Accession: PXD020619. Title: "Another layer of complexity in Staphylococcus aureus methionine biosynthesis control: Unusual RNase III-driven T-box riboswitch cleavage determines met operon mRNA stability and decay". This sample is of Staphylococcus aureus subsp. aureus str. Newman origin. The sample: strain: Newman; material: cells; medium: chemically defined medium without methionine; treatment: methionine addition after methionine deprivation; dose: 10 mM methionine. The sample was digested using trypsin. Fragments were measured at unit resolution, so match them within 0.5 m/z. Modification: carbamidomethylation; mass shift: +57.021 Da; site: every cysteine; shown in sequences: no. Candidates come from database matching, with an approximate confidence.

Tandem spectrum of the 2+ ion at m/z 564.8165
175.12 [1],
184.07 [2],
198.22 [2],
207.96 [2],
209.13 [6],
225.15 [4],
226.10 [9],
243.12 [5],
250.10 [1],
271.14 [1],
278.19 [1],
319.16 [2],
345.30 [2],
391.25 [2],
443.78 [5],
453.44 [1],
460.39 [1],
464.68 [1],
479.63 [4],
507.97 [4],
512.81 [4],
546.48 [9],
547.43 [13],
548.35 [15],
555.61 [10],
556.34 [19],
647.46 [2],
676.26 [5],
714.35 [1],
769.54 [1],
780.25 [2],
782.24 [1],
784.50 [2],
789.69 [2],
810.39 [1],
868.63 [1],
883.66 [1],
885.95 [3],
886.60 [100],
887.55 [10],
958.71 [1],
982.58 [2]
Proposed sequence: NKPLSEDVVK (confident, 99%)
Theoretical neutral mass: 1127.6186 Da
Cleavages seen: 5 of 9
Taxon: Staphylococcus aureus
Neutral mass: 1127.618 Da
Residues whose order the peaks leave open: P3-L4, S5-D7
Marked peaks: 225.15 -> b2-H2O | 226.10 -> b2-NH3 | 243.12 -> b2 | 345.30 -> y3 | 443.78 -> y8++ | 507.97 -> y9++ | 555.61 -> parent-H2O++ | 676.26 -> y6 | 784.50 -> b7 | 886.60 -> y8 | 887.55 -> y8 isotope | 982.58 -> b9